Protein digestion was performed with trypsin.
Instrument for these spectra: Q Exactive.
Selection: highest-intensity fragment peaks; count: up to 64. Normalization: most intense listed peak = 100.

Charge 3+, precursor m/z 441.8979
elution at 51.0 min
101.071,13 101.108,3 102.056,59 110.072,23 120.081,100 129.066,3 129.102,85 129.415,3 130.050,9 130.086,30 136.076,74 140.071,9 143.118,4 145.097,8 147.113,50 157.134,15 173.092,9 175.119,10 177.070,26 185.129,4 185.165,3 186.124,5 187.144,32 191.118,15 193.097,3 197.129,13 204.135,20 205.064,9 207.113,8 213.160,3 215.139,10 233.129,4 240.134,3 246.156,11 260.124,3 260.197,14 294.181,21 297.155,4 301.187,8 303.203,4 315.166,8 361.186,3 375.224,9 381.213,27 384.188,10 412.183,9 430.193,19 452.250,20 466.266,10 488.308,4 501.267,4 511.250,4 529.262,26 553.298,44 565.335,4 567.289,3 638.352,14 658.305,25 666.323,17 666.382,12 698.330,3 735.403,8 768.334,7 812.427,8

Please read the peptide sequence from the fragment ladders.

With m/z 441.8979 and charge 3+, the precursor has a neutral mass of 1322.672 Da.

For the y series, read from the C-terminus and start from water plus a proton (19.018):
y1 147.113: +128.095 = K
y2 294.181: +147.068 = F
y3 381.213: +87.032 = S
y4 452.250: +71.037 = A
y5 553.298: +101.048 = T
y6 666.382: +113.084 = L/I
MH+ minus the last y ion: 657.30 = unidentified residues

b series, read from the N-terminus, starting from a proton (1.007):
b2 186.124: +185.117 = a gap consistent with G + K
b3 315.166: +129.042 = E
b4 430.193: +115.027 = D
b5 529.262: +99.069 = V
b6 658.305: +129.043 = E

Together the steps give [gap 185.117]EDVELTASFK, with each open stretch written as its mass. L = Leu or Ile.

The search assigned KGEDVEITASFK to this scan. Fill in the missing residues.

185.117: KG, 185.116 by calculation
Its calculated mass is 1322.672 Da, and the precursor gives 1322.672.

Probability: 0.99
Ions assigned:
| m/z | ion |
|---|---|
| 120.081 | immonium F |
| 129.102 | y1-H2O |
| 102.056 | immonium E |
| 147.113 | y1 |
| 553.298 | y5 |
| 130.086 | y1-NH3 |
| 381.213 | y3 |
| 529.262 | b5 |
| 658.305 | b6 |
| 294.181 | y2 |
| 452.250 | y4 |
| 430.193 | b4 |
| 666.382 | y6 |
| 412.183 | b4-H2O |
| 315.166 | b3 |
| 186.124 | b2 |
| 297.155 | b3-H2O |
| 501.267 | a5 |
| 511.250 | b5-H2O |
| 260.124 | int(TAS) |
| 101.108 | a1 |